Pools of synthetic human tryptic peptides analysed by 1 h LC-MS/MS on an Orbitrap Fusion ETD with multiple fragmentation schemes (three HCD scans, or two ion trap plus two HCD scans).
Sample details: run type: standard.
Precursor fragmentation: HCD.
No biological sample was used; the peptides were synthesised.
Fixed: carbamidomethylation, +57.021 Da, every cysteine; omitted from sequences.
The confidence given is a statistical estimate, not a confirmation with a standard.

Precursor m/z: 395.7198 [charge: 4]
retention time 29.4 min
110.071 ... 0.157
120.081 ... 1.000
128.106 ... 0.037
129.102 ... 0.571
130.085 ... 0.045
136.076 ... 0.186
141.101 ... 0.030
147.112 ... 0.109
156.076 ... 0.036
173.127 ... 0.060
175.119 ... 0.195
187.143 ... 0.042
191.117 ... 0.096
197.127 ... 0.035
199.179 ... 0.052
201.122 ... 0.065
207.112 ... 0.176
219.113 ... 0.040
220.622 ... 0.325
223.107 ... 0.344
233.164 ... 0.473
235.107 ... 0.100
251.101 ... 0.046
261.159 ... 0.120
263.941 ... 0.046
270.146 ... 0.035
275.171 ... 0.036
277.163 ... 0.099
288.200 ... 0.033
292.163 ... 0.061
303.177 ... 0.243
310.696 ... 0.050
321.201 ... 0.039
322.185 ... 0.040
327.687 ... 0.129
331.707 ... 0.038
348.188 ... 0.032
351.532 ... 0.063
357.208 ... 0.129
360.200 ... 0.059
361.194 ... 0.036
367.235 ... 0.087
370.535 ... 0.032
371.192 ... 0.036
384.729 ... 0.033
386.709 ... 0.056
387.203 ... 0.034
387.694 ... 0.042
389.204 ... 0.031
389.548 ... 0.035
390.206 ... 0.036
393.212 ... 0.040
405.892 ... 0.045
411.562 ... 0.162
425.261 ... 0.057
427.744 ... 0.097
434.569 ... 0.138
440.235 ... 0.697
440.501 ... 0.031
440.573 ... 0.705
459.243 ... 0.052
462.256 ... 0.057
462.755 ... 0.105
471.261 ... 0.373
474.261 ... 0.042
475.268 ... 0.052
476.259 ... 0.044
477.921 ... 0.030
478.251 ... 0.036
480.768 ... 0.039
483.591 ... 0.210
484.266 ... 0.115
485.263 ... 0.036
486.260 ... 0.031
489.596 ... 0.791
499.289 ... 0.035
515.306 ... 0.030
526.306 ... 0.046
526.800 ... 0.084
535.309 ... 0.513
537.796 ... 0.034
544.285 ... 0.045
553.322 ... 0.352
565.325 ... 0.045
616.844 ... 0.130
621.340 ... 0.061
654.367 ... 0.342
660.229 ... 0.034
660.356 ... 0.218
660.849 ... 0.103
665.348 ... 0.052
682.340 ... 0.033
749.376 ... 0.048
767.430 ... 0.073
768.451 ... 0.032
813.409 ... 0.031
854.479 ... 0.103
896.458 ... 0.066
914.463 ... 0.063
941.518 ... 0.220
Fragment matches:
| m/z | ion |
|---|---|
| 120.081 | imm F |
| 489.596 | y_12³⁺ |
| 440.573 | y_11³⁺ |
| 440.235 | y_3 |
| 535.309 | y_9²⁺ |
| 233.164 | a_2 |
| 471.261 | y_8²⁺ |
| 553.322 | y_4 |
| 223.107 | int(SY-CO) |
| 654.367 | y_5 |
| 220.622 | y_3²⁺ |
| 303.177 | y_2 |
| 941.518 | y_8 |
| 660.356 | y_11²⁺ |
| 175.119 | y_1 |
| 136.076 | imm Y |
| 207.112 | int(FS-CO) |
| 411.562 | y_10³⁺ |
| 110.071 | imm H |
| 616.844 | y_10²⁺ |
| 357.208 | y_9³⁺ |
| 327.687 | y_5²⁺ |
| 261.159 | b_2 |
| 854.479 | y_7 |
| 235.107 | int(FS) |
| 277.163 | y_4²⁺ |
| 427.744 | y_7²⁺ |
| 526.800 | y_9-NH3²⁺ |
| 201.122 | int(SL) |
| 621.340 | b_5-H2O |
| 292.163 | int(YK) |
| 173.127 | int(SL-CO) |
| 462.256 | y_8-H2O²⁺ |
| 251.101 | int(SY) |
| 526.306 | y_9-H2O²⁺ |
| 348.188 | b_3 |
| 389.204 | int(SSLT) |
| 813.409 | b_7 |
Peptide candidates:
* LFSYKSSLTIHQR - secure
PTMs: none; Calculated monoisotopic mass: 1578.8518 Da; Error: -1.1 ppm; Matched intensity: 70%; Residues whose order the peaks leave open: none